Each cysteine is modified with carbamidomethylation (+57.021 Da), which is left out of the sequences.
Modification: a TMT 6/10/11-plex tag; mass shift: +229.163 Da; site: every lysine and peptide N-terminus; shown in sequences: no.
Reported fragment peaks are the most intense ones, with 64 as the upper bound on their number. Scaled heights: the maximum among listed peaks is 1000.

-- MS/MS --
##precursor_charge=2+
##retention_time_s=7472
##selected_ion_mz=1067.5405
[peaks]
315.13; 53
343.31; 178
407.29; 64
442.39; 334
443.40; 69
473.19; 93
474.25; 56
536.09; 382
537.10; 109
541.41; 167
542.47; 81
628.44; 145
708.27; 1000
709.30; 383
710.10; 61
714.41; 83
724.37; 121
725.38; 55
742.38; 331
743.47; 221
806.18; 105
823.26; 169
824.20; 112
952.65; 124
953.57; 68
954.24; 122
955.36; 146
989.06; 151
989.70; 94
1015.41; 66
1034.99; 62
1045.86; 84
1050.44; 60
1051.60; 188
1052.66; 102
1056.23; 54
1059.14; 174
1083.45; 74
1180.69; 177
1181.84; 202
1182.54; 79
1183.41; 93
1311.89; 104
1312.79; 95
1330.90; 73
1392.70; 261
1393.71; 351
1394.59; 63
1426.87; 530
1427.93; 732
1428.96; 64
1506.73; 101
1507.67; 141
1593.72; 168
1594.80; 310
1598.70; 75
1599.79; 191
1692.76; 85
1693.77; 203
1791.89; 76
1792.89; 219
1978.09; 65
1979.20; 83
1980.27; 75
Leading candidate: IVVSNPIVEMDGDEMTR
Reliability: confident
Modifications: only the fixed ones; Chemical formula: C87[13C]4H153N22[15N]O31S2; Calculated mass: 2133.0649 Da; Precursor mass error: +0.7 ppm; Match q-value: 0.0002; Protein: Isocitrate dehydrogenase [NADP] (PAPYR_1538, A0ABQ8USP9); Protein positions: 6-22
Explained peaks:
708.27: y6+
1426.87: b11+
709.30: y6+ M+1
536.09: y4+
442.39: b2+
742.38: b5+
1392.70: y12+
1051.60: b8+
343.31: b1+
1180.69: b9+
823.26: y7+
1593.72: y14+
541.41: b3+
628.44: b4+
952.65: b7+
954.24: y8+
724.37: b5-H2O+
824.20: y7+ M+1
537.10: y4+ M+1
806.18: y7-NH3+
1311.89: b10+
1052.66: b8+ M+1
1506.73: y13+
1312.79: b10+ M+1
1692.76: y15+
714.41: a5+
1182.54: y10+
1791.89: y16+
1598.70: b13+
1083.45: y9+
443.40: b2+ M+1
953.57: b7+ M+1
407.29: y3+
315.13: a1+

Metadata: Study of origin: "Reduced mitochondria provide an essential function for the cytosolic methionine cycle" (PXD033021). The biological material was derived from Paratrimastix pyriformis. Conditions of this sample: material: cells; tmt channels: differential centrifugation subcellular fractions (LOPIT). Digestion was done with trypsin. Spectra were acquired by CID fragmentation; the instrument was Orbitrap Fusion. Expect fragment mass errors of up to 0.5 m/z.